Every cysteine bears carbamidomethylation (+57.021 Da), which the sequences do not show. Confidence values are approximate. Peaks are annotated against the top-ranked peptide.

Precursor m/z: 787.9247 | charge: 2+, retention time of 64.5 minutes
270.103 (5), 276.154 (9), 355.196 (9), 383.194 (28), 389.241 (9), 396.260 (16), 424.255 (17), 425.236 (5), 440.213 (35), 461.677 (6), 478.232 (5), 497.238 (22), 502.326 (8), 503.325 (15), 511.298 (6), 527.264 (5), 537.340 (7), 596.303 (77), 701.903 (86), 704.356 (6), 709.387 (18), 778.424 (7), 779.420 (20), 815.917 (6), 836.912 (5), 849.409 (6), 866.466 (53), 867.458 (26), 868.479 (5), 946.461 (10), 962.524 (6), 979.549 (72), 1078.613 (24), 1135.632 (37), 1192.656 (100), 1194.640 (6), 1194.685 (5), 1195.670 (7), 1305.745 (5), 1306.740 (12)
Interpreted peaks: 276.154: y2, 389.241: y3, 502.326: y4, 779.420: y6, 866.466: y7, 979.549: y8, 1078.613: y9, 1135.632: y10, 1192.656: y11, 1305.745: y12, 701.903: y13++, 383.194: b4, 440.213: b5, 497.238: b6, 596.303: b7, 709.387: b8, 962.524: y8-NH3, 778.424: b9-H2O, 355.196: a4, 424.255: int. PLGGV, 478.232: int. ISNY, 537.340: int. PLGGVI
Candidates:
* GDPLGGVISNYLLEK | 0.99
Calculated monoisotopic mass: 1573.8352 Da
Cleavages seen: 11 of 14
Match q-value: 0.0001
Source protein: Unconventional myosin-Ib (MYO1B, O43795)
Organism: Homo sapiens
Observed mass: 1573.835 Da

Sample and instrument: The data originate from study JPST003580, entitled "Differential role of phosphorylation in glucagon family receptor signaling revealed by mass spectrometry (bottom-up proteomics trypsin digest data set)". Source species: Homo sapiens. Experimental condition: strain: FreeStyle 293-F; material: cells; treatment: vehicle (DMSO); time: 10 min. The protease here was trypsin.